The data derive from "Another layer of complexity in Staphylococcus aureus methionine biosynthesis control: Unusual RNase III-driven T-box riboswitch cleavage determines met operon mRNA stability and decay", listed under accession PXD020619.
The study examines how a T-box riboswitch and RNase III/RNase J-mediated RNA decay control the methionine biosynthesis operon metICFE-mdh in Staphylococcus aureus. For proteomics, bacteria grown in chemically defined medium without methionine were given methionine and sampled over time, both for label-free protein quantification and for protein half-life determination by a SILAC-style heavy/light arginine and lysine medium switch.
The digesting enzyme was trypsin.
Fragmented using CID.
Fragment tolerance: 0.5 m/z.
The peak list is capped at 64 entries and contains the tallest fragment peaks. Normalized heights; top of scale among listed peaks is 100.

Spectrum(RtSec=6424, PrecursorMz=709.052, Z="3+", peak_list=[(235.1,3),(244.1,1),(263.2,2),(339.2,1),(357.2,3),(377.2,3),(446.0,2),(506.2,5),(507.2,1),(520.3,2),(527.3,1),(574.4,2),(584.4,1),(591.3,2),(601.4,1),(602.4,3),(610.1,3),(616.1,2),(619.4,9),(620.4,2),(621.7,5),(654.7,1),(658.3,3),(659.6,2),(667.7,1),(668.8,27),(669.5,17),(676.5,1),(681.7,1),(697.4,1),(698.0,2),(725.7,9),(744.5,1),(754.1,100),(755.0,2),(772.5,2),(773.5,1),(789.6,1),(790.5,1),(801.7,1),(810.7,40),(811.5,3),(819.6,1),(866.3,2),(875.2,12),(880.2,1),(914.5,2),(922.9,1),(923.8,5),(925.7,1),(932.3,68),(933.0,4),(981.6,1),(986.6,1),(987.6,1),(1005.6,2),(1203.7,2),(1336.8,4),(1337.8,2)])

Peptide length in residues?
It has 19 residues.

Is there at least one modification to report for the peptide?
Yes; a heavy SILAC label on K19.

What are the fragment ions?
446.0 = y8^2, 1336.8 = y12, 668.8 = y12^2, 725.7 = y13^2 +L, 754.1 = y14^2 +G, 810.7 = y15^2 +L, 875.2 = y16^2 +E, 932.3 = y17^2 +N, 621.7 = y17^3, 377.2 = b3 +YVN, 506.2 = b4 +E, 619.4 = b5 +L, 602.4 = b5-NH3, 658.3 = b6-H2O, 235.1 = a2, 591.3 = a5, 507.2 = b4+i, 1337.8 = y12+i

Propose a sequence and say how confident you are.
YVNELGLPAYDAHVLTLTK(+8)
Chance of being right: 0.99
Lower-ranked matches: none in contention

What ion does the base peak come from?
What appears at m/z 754.1 is y14^2, namely the last 14 residues (GLPAYDAHVLTLTK), charge 2+.

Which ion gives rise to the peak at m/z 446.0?
The ion observed at m/z 446.0 is y8^2. It represents the last 8 residues (AHVLTLTK), charge 2+.

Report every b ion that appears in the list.
b3, b4 and b5.